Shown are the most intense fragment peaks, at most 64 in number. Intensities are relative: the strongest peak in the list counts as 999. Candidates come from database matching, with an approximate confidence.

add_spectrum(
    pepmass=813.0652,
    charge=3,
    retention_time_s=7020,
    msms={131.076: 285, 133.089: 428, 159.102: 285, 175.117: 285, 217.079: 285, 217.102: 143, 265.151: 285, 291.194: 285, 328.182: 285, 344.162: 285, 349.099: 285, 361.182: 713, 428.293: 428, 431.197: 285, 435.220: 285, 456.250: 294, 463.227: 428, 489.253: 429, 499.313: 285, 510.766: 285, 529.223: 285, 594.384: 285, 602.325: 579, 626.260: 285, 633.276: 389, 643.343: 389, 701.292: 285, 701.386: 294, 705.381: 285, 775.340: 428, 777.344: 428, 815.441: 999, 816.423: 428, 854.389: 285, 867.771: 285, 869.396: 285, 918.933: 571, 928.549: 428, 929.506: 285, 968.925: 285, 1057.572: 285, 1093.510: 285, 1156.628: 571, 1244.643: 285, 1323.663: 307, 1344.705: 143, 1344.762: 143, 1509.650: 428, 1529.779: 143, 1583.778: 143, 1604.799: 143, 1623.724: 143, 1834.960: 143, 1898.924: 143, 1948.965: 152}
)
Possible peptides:
1. SEVFSTAADGQTSVEINVLQGER [near certain, 99%]
Elemental formula: C102H165N29O40
Calculated monoisotopic mass: 2436.1769 Da
Bond coverage: 13 of 22
Observed mass: 2436.174 Da
Residues the ladder does not order: S1-E2, V3-F4, S5-D9, G10-Q11, T12-S13, G21-E22
Labelled peaks: y(7) (815.44), y(3) (361.18), y(5) (602.33), y(10) (1156.63), b(4) (463.23), b(15) (1509.65), b(6)-H2O (633.28), y(8)-NH3++ (456.25), y(6) (701.39), y(1) (175.12), b(2) (217.08), y(3)-NH3 (344.16), a(4) (435.22), y(9) (1057.57), b(19) (1948.97), y(12) (1344.71), y(14) (1529.78)

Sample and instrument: The biological source of the sample is Arabidopsis thaliana. Digestion was done with trypsin. Instrument for these spectra: TripleTOF 5600.